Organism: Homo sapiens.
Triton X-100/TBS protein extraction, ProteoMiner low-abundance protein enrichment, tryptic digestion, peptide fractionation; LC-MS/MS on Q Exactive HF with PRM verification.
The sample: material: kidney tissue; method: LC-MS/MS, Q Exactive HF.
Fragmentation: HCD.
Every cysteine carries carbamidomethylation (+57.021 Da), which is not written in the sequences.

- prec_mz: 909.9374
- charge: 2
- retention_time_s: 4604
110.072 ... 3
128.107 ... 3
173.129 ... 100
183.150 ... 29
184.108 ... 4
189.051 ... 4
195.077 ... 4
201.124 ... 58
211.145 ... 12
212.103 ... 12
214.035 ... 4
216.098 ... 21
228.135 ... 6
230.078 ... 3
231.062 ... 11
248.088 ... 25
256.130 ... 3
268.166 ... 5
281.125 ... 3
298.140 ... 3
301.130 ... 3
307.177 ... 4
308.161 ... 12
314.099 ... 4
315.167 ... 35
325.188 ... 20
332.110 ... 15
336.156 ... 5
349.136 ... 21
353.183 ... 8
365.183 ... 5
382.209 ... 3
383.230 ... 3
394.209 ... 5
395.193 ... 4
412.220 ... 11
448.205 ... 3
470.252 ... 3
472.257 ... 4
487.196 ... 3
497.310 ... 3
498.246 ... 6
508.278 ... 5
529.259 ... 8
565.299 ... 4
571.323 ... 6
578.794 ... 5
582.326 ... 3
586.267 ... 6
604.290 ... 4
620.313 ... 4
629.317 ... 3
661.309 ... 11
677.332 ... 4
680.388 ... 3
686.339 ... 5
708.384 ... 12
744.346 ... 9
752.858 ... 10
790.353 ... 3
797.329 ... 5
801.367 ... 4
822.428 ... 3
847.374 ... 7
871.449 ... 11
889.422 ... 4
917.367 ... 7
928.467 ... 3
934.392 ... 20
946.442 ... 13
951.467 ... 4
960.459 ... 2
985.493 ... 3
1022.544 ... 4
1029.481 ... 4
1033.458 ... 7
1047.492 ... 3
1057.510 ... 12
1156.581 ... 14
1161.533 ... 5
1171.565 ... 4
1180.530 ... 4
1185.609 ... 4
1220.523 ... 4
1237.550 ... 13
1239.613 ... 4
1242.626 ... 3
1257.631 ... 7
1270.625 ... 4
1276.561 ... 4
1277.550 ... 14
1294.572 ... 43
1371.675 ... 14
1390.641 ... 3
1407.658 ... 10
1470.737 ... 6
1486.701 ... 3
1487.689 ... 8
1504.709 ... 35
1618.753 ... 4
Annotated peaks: 248.088 = y2, 349.136 = y3, 448.205 = y4, 797.329 = y7, 934.392 = y8, 1033.458 = y9, 1180.530 = y10, 1237.550 = y11, 1294.572 = y12, 1407.658 = y13, 1504.709 = y14, 752.858 = y14(2+), 1618.753 = y15, 201.124 = b2, 315.167 = b3, 412.220 = b4, 582.326 = b6, 1022.544 = b10, 1185.609 = b11, 1242.626 = b12, 1371.675 = b13, 686.339 = b13(2+), 1470.737 = b14, 230.078 = y2-H2O, 231.062 = y2-NH3, 332.110 = y3-NH3, 917.367 = y8-NH3, 1220.523 = y11-NH3, 1276.561 = y12-H2O, 1277.550 = y12-NH3, 1390.641 = y13-NH3, 1486.701 = y14-H2O, 1487.689 = y14-NH3, 744.346 = y14-NH3(2+), 801.367 = y15-NH3(2+), 298.140 = b3-NH3, 394.209 = b4-H2O, 395.193 = b4-NH3, 508.278 = b5-NH3, 565.299 = b6-NH3, 677.332 = b13-H2O(2+), 173.129 = a2, 183.150 = internal-PL-CO, 184.108 = internal-NP-CO, 211.145 = internal-PL, 212.103 = internal-NP, 216.098 = internal-TN, 228.135 = internal-IN, 268.166 = internal-PLG, 301.130 = internal-HY, 325.188 = internal-INP, 382.209 = internal-NPLG, 472.257 = internal-PLGGF, 487.196 = internal-HYGE, 571.323 = internal-PLGGFV, 110.072 = imm. H
Peptide matches:
1. SINPLGGFVHYGEVTND (confidence 0.99)
Modified residues: none | Error: +1.0 ppm | Explained intensity: 74% | Cleavages seen: 14 of 16 | Protein's organism: Homo sapiens | Residues the ladder does not order: S1-I2, N16-D17